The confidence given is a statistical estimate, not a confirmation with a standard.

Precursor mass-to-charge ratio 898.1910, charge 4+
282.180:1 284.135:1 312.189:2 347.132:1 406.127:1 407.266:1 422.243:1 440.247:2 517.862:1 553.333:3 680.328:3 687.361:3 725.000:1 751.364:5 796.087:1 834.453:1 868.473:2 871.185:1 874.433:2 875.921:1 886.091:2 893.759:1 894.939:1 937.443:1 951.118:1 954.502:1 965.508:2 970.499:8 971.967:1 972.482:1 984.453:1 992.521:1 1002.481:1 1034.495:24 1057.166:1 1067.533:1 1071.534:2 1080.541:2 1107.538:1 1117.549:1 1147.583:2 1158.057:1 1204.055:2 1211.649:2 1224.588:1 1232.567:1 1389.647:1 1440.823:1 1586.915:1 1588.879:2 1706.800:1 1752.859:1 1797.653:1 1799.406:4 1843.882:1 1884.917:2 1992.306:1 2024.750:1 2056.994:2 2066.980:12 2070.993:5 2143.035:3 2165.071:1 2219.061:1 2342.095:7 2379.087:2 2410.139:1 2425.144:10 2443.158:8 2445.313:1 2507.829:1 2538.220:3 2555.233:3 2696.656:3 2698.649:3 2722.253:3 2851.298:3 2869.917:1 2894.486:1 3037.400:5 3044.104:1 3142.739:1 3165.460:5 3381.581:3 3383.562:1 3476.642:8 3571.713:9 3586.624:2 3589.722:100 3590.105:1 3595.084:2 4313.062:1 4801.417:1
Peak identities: y3 (422.243) | y5 (680.328) | y6 (751.364) | y7 (937.443) | y8 (1034.495) | y9 (1147.583) | y18 (2219.061) | y19 (2379.087) | y22 (2722.253) | y23 (2851.298) | y25 (3037.400) | y26 (3165.460) | y29 (3476.642) | b3 (312.189) | b5 (553.333) | b8 (868.473) | b11 (1211.649) | b16 (1884.917) | b17 (2070.993) | b20 (2342.095) | b21 (2443.158) | y6-CH4SO (687.361) | y8-CH4SO (970.499) | b4-H2O (407.266) | b21-H2O (2425.144) | b22-H2O (2538.220) | precursor (3589.722) | internal EEM(+15.99) (406.127) | internal PTLQ (440.247)
Peptide: LPTLQSVETELC(+57.02)YNVHWAAETLPWAEEM(+15.99)KK
ID confidence: firm, 99%
Modifications: carbamidomethylation on C12 and oxidation on M28
Calculated mass: 3588.7269 Da
Share of listed intensity explained: 67%
Bond coverage: 17 of 29
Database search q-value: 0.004
From protein: Phosphoribosylformylglycinamidine synthase (Pfas, Q5SUR0)
Location: 30-59
Neutral mass: 3588.735 Da
Order not fixed by the main ion series: P2-T3, S6-V7, T9-L11, Y13-H16, A18-E20, M28-K30

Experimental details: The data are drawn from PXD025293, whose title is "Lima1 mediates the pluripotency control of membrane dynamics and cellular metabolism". Derived from Mus musculus. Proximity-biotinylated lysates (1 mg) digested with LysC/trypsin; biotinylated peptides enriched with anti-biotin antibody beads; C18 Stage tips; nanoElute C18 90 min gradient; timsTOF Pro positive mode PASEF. The sample: treatment: proximity-dependent biotinylation of Lima1 interactors; extract: anti-biotin antibody enrichment of biotinylated peptides. Enzymatic digestion was performed using trypsin. Instrument | timsTOF Pro. Multiply charged fragments may be listed at their singly charged m/z, since the data were charge-deconvoluted.